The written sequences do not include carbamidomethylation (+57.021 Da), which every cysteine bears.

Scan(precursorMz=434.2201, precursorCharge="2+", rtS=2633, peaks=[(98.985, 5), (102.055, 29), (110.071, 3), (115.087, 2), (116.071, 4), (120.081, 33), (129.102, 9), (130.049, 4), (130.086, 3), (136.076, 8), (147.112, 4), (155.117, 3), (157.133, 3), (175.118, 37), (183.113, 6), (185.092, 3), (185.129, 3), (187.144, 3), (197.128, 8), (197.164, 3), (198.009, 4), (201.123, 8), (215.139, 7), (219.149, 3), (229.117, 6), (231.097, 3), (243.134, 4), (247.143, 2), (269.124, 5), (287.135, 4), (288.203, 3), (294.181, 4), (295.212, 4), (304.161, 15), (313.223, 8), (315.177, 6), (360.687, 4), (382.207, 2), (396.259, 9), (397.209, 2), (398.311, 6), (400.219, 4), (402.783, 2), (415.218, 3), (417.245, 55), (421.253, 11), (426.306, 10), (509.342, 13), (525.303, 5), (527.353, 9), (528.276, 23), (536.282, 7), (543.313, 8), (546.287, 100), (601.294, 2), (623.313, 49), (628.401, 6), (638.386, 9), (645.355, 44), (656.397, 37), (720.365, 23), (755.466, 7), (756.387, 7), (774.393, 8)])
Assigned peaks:
y1 +R	175.118
y3 +FV	421.253
y4 +D	536.282
y5 +S	623.313
y6 +P	720.365
y6(2+)	360.687
Imm-F	120.081
Candidates, best first: {"FPSDFVR": "very strong, 98%"}
Chemical formula: C41H58N10O11; Monoisotopic mass: 866.4287 Da; Precursor error: -3.5 ppm; Matched intensity: 23%; Backbone bonds with an ion: 5 of 6; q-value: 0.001; Taxon: Schistosoma mansoni
Further peaks fit a co-eluting peptide: KLAITEVELER/3 at m/z 434.25, with y2 304.161, b3 313.223, y3 417.245, b4 426.306, b5 527.353, y4 546.287, y5 645.355, b6 656.397, b7 755.466, y6 774.393

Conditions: The origin of the sample is Schistosoma mansoni. Recorded for this sample: material: esophageal fragment of adult worm; time: adult, 45 days after mouse infection. Enzymatic digestion was performed using trypsin. Instrument for these spectra: Q Exactive HF.